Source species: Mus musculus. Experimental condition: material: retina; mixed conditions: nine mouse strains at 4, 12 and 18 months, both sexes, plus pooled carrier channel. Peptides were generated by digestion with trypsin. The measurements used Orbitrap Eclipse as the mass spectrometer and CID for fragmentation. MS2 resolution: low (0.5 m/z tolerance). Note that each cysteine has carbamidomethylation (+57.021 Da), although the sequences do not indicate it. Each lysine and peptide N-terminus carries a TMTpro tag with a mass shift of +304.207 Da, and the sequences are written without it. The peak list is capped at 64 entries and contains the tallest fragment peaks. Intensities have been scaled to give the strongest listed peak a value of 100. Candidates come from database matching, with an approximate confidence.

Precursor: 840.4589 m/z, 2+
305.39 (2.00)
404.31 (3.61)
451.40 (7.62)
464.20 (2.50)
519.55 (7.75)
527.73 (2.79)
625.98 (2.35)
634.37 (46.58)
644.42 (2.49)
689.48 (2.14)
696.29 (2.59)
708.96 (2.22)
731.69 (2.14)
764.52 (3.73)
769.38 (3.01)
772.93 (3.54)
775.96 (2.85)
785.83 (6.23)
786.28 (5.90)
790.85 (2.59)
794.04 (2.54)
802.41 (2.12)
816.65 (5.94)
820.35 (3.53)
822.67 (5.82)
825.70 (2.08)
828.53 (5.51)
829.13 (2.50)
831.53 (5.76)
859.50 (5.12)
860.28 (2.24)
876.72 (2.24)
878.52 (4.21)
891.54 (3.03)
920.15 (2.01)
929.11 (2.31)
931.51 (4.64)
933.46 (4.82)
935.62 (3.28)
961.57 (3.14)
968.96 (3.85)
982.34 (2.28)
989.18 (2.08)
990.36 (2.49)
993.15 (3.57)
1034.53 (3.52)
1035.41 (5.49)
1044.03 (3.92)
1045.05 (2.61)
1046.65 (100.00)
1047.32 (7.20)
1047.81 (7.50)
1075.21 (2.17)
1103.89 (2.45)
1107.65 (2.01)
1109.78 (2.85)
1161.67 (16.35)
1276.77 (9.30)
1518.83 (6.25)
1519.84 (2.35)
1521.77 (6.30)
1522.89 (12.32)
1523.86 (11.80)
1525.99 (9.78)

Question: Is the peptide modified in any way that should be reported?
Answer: None.

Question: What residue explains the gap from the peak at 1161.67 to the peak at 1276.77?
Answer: The observed gap, 115.10, agrees with the residue mass of aspartate (D), 115.03.

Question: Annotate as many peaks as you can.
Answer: y4 at 464.20, y8 at 878.52, y10 at 1046.65, y11 at 1161.67, y12 at 1276.77, b1 at 404.31, b3 at 634.37, b5 at 802.41, b6 at 859.50

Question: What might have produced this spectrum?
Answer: VDDPAGMLLAAFR
ID confidence: 99%
Alternatives: -